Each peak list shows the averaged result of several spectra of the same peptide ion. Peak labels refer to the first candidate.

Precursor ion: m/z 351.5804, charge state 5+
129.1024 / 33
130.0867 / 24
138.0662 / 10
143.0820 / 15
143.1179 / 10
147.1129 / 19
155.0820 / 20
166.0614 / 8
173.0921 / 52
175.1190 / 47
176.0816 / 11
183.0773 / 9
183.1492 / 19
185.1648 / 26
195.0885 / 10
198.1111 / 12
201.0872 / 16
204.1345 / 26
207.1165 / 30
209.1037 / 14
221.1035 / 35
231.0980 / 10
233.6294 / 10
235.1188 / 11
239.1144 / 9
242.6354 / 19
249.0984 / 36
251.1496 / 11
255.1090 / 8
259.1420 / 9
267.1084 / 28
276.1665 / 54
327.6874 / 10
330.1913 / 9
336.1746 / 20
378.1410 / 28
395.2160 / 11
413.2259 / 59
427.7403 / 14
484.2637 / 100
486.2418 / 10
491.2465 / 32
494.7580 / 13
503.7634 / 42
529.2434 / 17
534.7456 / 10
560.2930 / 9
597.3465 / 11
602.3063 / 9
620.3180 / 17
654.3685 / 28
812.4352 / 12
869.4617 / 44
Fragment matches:
* 484.2637 = y4
* 413.2259 = y3
* 276.1665 = y2
* 173.0921 = AE-CO internal
* 175.1190 = y1
* 869.4617 = y9
* 503.7634 = y10^2+
* 249.0984 = EH-H2O internal
* 221.1035 = HT-H2O internal
* 207.1165 = y3^2+
* 654.3685 = y6
* 267.1084 = EH internal
* 336.1746 = y10^3+
* 242.6354 = y4^2+
* 201.0872 = AE internal
* 143.0820 = b2
* 209.1037 = AH internal
* 494.7580 = y10-H2O^2+
* 198.1111 = y3-H2O^2+
* 812.4352 = y8
* 235.1188 = HP internal
* 597.3465 = y5
* 395.2160 = y3-H2O
* 251.1496 = LH internal
* 327.6874 = y6^2+
* 195.0885 = HG internal
* 233.6294 = y4-H2O^2+
* 259.1420 = y2-NH3
* 183.0773 = AE-H2O internal
* 239.1144 = HT internal
Putative IDs: {"AAEEHPLHGGTGIAHTR": "confident"}
Chemical formula: C74H116N26O24
Matched intensity: 67%
Bonds covered: 10 of 16
Protein: Glutamine--fructose-6-phosphate aminotransferase [isomerizing] (glmS, P17169)
Organism: Escherichia coli
Stretches of unproven order: E3-L7, G10-T11

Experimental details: Sample species: Escherichia coli. Spectra were acquired by HCD fragmentation.